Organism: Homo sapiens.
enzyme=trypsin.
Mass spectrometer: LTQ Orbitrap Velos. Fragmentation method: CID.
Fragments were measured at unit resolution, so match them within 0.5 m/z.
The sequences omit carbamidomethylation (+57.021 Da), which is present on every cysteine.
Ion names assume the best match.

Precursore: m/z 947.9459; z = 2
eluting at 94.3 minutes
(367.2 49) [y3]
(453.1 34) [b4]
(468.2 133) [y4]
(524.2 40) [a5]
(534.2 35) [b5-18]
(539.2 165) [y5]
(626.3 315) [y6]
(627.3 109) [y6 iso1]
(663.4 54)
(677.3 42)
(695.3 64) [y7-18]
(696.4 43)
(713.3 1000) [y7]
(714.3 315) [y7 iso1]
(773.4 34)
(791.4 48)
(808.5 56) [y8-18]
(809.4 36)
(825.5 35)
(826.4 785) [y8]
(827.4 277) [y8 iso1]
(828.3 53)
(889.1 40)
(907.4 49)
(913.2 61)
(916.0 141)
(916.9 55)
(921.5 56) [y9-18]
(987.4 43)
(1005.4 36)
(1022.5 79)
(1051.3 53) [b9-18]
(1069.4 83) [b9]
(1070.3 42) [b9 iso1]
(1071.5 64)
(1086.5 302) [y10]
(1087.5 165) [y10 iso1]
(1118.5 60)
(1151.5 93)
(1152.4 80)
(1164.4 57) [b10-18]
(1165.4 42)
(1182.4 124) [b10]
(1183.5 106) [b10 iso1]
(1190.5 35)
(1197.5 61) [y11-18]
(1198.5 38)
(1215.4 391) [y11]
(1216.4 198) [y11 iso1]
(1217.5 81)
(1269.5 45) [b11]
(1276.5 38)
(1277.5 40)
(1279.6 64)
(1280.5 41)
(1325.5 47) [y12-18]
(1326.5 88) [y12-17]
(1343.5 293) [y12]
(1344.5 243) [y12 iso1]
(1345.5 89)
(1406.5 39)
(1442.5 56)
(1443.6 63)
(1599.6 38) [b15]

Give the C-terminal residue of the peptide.
Arginine, symbol R.

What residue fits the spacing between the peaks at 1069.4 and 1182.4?
The residue mass of leucine or isoleucine (L/I) is 113.1, which matches the gap of 113.0.

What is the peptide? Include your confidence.
YSSDVQEM[Oxidation]ILSSATADR[Label:13C(6)]
Probability correct: 99%